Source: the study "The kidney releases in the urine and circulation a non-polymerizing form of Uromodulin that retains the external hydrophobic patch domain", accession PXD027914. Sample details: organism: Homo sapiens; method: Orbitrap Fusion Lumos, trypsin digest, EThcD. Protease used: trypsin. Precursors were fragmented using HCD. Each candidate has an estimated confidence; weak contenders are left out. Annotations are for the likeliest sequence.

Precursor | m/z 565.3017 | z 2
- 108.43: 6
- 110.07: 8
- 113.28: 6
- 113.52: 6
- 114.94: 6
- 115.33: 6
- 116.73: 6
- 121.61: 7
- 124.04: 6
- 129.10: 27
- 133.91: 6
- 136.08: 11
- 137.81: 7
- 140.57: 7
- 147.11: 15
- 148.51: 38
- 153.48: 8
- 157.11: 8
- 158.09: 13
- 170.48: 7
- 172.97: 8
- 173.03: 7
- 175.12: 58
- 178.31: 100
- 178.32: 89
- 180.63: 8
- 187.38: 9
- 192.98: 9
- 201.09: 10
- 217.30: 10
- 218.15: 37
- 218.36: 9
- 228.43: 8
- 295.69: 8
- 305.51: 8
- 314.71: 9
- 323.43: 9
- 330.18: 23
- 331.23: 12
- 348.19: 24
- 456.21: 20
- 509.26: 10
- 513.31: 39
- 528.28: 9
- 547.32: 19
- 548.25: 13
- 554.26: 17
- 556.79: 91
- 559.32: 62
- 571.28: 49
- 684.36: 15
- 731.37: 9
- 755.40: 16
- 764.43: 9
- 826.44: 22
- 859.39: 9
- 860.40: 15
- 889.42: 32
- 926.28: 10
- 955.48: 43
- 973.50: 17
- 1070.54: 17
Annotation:
556.79 precursor-17^2
559.32 y5
175.12 y1
571.28 b5
955.48 b9
826.44 b8
973.50 y9
554.26 b5-17
755.40 b7
860.40 y8
684.36 b6
158.09 y1-17
731.37 y7
157.11 y1-18
Plausible peptides:
1. RLEGDLAAER | high, 99%
Modified residues: none; Chemical formula: C46H80N16O17; Calculated mass: 1128.5887 Da; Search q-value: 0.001; Measured neutral mass: 1128.589 Da; Residues whose order the peaks leave open: G4-D5